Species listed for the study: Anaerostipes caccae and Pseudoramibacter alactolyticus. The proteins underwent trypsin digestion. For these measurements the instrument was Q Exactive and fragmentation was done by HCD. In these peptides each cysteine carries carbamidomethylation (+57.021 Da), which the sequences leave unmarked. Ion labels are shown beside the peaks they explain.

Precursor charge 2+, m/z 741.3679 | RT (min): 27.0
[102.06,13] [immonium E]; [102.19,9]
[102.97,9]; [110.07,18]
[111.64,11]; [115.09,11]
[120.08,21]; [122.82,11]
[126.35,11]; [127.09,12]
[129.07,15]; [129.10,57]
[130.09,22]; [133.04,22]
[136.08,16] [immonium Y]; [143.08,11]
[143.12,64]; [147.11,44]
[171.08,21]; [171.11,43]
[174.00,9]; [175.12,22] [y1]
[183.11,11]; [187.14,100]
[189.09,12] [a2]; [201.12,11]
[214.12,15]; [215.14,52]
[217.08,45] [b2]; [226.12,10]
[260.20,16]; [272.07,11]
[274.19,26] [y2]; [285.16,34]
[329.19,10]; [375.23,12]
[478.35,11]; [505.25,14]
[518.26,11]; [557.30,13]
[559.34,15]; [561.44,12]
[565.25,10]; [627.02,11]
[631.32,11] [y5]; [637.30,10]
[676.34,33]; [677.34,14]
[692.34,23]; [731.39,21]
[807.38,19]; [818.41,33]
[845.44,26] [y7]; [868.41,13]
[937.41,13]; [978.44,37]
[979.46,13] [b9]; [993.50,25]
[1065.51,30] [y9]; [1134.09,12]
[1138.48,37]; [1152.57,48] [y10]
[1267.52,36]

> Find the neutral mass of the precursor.
The neutral mass is 1480.721 Da, from (m/z − 1.00728) × 2.

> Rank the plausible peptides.
SEISGYTLQNDVR
Estimated confidence: firm
Competing matches: n/a